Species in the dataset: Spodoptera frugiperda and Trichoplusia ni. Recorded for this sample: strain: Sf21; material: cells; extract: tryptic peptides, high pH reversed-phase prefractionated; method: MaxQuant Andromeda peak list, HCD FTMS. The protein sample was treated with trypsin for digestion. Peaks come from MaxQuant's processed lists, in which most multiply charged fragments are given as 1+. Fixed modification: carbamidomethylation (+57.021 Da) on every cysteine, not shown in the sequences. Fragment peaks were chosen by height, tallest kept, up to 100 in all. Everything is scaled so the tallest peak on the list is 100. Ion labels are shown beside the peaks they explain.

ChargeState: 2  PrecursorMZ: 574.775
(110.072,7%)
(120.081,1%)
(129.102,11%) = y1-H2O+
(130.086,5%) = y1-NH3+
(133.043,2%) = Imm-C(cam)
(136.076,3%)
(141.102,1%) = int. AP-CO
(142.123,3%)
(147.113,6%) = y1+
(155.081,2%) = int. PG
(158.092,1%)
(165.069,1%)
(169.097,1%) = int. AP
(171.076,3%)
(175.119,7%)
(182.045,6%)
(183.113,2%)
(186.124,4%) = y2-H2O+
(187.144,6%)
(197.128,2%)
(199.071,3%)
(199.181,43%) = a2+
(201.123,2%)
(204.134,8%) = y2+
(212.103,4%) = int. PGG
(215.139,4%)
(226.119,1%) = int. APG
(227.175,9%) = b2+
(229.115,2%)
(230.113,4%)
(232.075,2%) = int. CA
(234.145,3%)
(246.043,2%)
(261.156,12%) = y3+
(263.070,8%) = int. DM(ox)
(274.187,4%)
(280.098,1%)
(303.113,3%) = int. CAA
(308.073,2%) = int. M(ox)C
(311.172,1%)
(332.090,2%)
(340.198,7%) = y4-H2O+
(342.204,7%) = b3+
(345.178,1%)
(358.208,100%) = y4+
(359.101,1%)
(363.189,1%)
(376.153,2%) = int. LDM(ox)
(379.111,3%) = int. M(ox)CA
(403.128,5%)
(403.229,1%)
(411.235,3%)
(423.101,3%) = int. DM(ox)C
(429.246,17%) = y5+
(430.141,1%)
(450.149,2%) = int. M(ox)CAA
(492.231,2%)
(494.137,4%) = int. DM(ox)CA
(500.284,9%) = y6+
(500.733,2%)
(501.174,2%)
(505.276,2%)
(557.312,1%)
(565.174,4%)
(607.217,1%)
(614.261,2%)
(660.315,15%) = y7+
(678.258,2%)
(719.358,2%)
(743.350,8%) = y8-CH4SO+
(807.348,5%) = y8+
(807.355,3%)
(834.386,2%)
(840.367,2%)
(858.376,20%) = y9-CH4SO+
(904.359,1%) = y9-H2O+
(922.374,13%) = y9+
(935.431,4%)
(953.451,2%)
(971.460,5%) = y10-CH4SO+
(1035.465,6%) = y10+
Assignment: ILDM(ox)CAAPGGK
P(correct): 99%
PTMs: oxidation on M4
Molecular formula: C47H81N13O16S2
Calculated monoisotopic mass: 1147.5366 Da
Share of listed intensity explained: 75%
Cleavages seen: 10 of 10
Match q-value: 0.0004